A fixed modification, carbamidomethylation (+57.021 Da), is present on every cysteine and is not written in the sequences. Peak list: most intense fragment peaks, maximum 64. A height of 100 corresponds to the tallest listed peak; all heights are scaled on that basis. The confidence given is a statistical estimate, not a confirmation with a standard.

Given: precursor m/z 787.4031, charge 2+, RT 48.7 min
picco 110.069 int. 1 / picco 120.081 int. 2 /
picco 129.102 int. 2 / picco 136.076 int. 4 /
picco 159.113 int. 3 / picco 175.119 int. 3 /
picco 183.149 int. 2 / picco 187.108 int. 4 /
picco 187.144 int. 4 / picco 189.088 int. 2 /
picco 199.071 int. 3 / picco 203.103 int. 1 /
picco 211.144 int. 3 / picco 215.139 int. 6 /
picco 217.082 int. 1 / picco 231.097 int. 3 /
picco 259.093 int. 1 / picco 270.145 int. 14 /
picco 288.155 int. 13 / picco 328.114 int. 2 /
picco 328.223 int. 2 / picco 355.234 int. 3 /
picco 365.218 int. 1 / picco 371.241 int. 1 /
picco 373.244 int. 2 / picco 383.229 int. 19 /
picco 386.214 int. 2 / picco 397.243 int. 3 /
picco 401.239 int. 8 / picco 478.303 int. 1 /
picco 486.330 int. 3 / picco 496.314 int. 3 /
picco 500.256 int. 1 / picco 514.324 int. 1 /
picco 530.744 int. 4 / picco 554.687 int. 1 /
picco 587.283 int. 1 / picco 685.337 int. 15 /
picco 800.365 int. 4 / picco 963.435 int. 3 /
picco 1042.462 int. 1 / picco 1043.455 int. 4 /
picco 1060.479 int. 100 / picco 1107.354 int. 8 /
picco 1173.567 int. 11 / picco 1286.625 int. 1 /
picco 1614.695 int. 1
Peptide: SVTLLPYDGQNPNR [very strong]
PTMs: none
Calculated mass: 1572.7896 Da
Precursor error: +1.3 ppm
Share of listed intensity explained: 86%
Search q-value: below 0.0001
Protein match: Uncharacterized protein (SMACR_04870, A0A8S8ZZJ3)
Organism: Sordaria macrospora
Order not shown by the fragments: S1-V2, G9-Q10, P12-N13
Ions assigned:
* 175.119 = y1
* 386.214 = y3
* 500.256 = y4
* 685.337 = y6
* 800.365 = y7
* 963.435 = y8
* 1060.479 = y9
* 530.744 = y9^2
* 1173.567 = y10
* 587.283 = y10^2
* 187.108 = b2
* 288.155 = b3
* 401.239 = b4
* 514.324 = b5
* 1042.462 = y9-H2O
* 1043.455 = y9-NH3
* 270.145 = b3-H2O
* 383.229 = b4-H2O
* 496.314 = b5-H2O
* 159.113 = a2
* 373.244 = a4
* 486.330 = a5
* 183.149 = int. LP-CO
* 187.144 = int. TL-CO
* 211.144 = int. LP
* 215.139 = int. TL
* 328.223 = int. TLL
* 136.076 = Imm-Y

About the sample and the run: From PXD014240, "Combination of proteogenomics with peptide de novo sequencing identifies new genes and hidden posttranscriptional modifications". Sample source (organism): Sordaria macrospora. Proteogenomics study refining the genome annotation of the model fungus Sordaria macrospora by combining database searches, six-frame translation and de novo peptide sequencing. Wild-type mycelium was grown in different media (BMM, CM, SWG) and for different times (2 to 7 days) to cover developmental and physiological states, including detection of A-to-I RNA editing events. Sample conditions: strain: R19027 (wild type); genotype: wild type; genome: PRJNA391581; material: mycelium; time: 7 days; medium: BMM liquid medium; method: trypsin digestion, pH 8. Enzymatic digestion was performed using trypsin.